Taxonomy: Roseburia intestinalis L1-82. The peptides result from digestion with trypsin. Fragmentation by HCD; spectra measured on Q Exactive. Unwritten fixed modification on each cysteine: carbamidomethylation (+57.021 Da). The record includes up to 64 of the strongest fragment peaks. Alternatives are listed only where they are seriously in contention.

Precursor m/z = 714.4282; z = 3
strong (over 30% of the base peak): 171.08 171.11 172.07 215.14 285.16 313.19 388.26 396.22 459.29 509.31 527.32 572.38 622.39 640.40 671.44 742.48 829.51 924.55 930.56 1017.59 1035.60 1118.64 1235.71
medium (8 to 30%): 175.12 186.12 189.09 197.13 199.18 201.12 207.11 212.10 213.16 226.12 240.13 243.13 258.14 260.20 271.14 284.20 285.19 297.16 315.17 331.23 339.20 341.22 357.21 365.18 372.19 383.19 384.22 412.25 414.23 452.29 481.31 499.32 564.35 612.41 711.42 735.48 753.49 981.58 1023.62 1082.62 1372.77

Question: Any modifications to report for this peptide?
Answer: No, none.

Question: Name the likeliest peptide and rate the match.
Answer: IGLGSVIIGNVTSTSAVIAGAIK (99%)

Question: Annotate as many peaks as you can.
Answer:
m/z 171.08: int(TS-H2O)
m/z 171.11: b2
m/z 172.07: int(GN)
m/z 189.09: int(TS)
m/z 201.12: int(VT)
m/z 213.16: int(VI)
m/z 240.13: int(LGS-H2O)
m/z 258.14: int(LGS)
m/z 260.20: y2
m/z 271.14: int(GNV)
m/z 284.20: b3
m/z 285.16: int(IGN)
m/z 297.16: int(NVT-H2O)
m/z 313.19: int(IAGA)
m/z 315.17: int(NVT)
m/z 331.23: y3
m/z 341.22: b4
m/z 357.21: int(LGSV)
m/z 372.19: int(GNVT)
m/z 384.22: int(IGNV)
m/z 388.26: y4
m/z 459.29: y5
m/z 499.32: a6
m/z 527.32: b6
m/z 572.38: y6
m/z 612.41: a7
m/z 622.39: b7-H2O
m/z 640.40: b7
m/z 671.44: y7
m/z 735.48: b8-H2O
m/z 742.48: y8
m/z 753.49: b8
m/z 829.51: y9
m/z 924.55: b10
m/z 930.56: y10
m/z 1017.59: y11
m/z 1023.62: b11
m/z 1118.64: y12
Probably mixed in: EITGILAAHSIPNLFYILR, 3+, precursor 714.41. Ions: y1 175.12, b2 243.13, y4 564.35, y5 711.42, y8 1035.60, y10 1235.71, y11 1372.77